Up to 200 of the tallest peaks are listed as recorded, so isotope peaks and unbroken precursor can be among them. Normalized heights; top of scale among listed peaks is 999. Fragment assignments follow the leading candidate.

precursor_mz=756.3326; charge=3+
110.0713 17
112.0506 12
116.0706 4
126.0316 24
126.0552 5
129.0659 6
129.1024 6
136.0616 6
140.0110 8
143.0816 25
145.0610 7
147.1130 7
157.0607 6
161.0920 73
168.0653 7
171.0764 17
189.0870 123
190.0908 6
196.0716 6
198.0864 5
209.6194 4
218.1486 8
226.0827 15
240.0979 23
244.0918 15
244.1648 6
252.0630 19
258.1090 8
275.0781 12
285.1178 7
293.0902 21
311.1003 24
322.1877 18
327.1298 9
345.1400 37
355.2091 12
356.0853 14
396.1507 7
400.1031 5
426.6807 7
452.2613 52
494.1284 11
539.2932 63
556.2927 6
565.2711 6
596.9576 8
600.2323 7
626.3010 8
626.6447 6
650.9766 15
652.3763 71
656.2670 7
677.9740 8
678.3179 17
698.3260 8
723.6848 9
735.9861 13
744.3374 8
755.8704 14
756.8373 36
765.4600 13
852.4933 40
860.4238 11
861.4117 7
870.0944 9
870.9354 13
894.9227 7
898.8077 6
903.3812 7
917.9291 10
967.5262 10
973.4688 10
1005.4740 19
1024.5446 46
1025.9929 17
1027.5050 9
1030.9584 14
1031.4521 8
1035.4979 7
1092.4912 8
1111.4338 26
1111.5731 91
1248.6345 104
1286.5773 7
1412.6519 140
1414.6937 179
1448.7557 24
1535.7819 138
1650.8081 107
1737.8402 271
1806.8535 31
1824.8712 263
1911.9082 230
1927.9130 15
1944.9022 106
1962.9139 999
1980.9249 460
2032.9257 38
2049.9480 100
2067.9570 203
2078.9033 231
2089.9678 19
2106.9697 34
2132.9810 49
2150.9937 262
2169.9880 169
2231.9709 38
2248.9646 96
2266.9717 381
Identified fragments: 147.1130 [y1 +K] | 218.1486 [y2 +A] | 355.2091 [y3 +H] | 452.2613 [y4 +P] | 539.2932 [y5 +S] | 652.3763 [y6 +L] | 765.4600 [y7 +L] | 852.4933 [y8 +S] | 967.5262 [y9 +D] | 1024.5446 [y10 +G] | 1111.5731 [y11 +S] | 556.2927 [y11(2+)] | 1248.6345 [y12 +H] | 1448.7557 [y14 +SL] | 1535.7819 [y15 +S] | 1650.8081 [y16 +D] | 1737.8402 [y17 +S] | 1824.8712 [y18 +S] | 1911.9082 [y19 +S] | 2078.9033 [y20 +S[Phospho]] | 189.0870 [b2 +TS] | 356.0853 [b3 +S[Phospho]] | 129.1024 [y1-H2O] | 860.4238 [y17-H2O(2+)] | 1806.8535 [y18-H2O] | 1980.9249 [y20-H3PO4] | 1030.9584 [y20-H2O(2+)] | 2067.9570 [y21-H3PO4] | 171.0764 [b2-H2O] | 258.1090 [b3-H3PO4] | 345.1400 [b4-H3PO4] | 161.0920 [a2] | 2266.9717 [precursor] | 145.0610 [int. SG] | 110.0713 [H immonium] | 190.0908 [b2 M+1] | 1031.4521 [y20-H2O(2+) M+1]
Top hit: TSS[Phospho]SSSDSSLHSGDSLLSPHAK
Reliability: 65%
Competing matches: TSSSSS[Phospho]DSSLHSGDSLLSPHAK (10%); TS[Phospho]SSSSDSSLHSGDSLLSPHAK (10%); TSSS[Phospho]SSDSSLHSGDSLLSPHAK (5%)
Observed mass: 2265.976 Da

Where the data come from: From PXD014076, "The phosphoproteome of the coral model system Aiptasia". Species of origin: Exaiptasia diaphana. The sample: material: whole anemones; extract: TiO2 phosphopeptide enrichment after high pH fractionation. Enzymatic digestion was performed using trypsin. The software merged each recognised isotope cluster into one peak at charge 1.